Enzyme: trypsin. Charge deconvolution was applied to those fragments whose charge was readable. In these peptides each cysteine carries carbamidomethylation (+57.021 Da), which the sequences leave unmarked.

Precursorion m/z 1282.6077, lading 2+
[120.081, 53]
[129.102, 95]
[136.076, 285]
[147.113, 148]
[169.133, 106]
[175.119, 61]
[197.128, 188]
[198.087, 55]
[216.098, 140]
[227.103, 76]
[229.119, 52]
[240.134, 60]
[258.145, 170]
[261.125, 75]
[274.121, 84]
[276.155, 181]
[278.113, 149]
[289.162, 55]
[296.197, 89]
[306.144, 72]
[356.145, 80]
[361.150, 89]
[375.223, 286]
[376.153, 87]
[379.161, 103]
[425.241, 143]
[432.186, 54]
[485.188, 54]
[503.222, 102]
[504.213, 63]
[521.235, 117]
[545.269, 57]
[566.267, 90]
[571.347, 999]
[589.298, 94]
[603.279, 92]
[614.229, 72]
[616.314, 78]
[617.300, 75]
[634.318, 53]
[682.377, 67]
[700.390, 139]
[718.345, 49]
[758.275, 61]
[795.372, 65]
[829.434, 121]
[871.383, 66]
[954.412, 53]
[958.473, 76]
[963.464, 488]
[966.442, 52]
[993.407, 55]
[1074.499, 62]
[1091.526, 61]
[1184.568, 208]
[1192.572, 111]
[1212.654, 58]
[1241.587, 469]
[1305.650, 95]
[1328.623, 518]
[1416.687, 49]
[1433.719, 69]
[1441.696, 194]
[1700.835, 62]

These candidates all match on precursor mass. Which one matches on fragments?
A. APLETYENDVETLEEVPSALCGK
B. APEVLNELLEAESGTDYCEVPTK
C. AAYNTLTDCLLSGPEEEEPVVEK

Candidate C.

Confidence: 0.99
Labelled peaks:
129.102,y1-H2O
136.076,immonium Y
147.113,y1
169.133,PV-CO internal
197.128,PV internal
198.087,NT-H2O internal
216.098,NT internal
227.103,PE internal
229.119,VE internal
258.145,y2-H2O
274.121,CL internal
276.155,y2
278.113,YN internal
296.197,PVV internal
306.144,b3
356.145,PEE internal
361.150,YNT-H2O internal
375.223,y3
379.161,YNT internal
425.241,EPVV internal
485.188,PEEE internal
503.222,b5-H2O
504.213,b5-NH3
521.235,b5
571.347,y5
614.229,PEEEE internal
616.314,b6-H2O
634.318,b6
682.377,y6-H2O
700.390,y6
718.345,b7-NH3
829.434,y7
958.473,y8
993.407,b9-NH3
1184.568,y10
1241.587,y11
1328.623,y12
1441.696,y13